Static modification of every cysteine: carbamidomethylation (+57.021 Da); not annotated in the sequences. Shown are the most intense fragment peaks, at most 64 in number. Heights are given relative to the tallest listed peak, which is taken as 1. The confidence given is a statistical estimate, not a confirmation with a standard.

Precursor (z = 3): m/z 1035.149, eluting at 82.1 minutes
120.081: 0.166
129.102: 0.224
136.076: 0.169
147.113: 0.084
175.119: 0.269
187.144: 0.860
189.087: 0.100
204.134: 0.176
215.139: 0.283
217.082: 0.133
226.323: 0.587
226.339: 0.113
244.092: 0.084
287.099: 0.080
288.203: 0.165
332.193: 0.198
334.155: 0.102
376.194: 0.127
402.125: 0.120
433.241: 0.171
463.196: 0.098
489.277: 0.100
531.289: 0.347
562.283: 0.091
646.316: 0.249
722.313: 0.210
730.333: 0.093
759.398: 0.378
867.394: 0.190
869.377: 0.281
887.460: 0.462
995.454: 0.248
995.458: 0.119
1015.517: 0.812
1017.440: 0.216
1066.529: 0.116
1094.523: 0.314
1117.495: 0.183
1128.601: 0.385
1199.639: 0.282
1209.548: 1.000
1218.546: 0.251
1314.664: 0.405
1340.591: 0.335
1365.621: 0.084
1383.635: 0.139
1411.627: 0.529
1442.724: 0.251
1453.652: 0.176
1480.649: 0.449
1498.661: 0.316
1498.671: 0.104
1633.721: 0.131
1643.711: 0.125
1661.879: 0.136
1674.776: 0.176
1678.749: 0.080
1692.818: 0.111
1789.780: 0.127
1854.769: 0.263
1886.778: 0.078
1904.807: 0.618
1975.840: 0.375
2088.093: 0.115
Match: SELEDRHQVDMASYQDAIQQLDNELR, high, 99%
Backbone bonds with an ion: 20 of 25 | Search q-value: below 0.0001 | From protein: Neurofilament heavy polypeptide (Nefh, P16884) | Species: Rattus norvegicus | Residues whose order the peaks leave open: S1-E2, L3-R6, N23-E24
Identified fragments: {"136.076": "immonium Y", "175.119": "y1+", "189.087": "a2+", "217.082": "b2+", "244.092": "internal QD", "288.203": "y2+", "531.289": "y4+", "646.316": "y5+", "730.333": "b6+", "759.398": "y6+", "867.394": "b7+", "887.460": "y7+", "995.454": "b8+", "1015.517": "y8+", "1066.529": "a9+", "1094.523": "b9+", "1128.601": "y9+", "1199.639": "y10+", "1209.548": "b10+", "1314.664": "y11+", "1340.591": "b11+", "1383.635": "a12+", "1411.627": "b12+", "1442.724": "y12+", "1480.649": "b13-H2O+", "1498.661": "b13+", "1643.711": "b14-H2O+", "1692.818": "y14+", "1789.780": "b15+", "1904.807": "b16+", "1975.840": "b17+"}

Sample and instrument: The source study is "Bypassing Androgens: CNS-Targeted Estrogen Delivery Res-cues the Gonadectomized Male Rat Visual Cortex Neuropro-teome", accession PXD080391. Species sampled: Rattus norvegicus. Visual cortex homogenized in 8 M urea, reduced, alkylated, trypsin digested, C18 cleanup; nanoLC on PepMap Neo C18 with Orbitrap Exploris 480, positive mode, DDA (90 min gradient) and DIA (60 min, variable 8 m/z windows). The sample: strain: Brown Norway; material: visual cortex; treatment: orchiectomy. Digestion of the proteins employed trypsin. The instrument in this experiment was Orbitrap Exploris 480.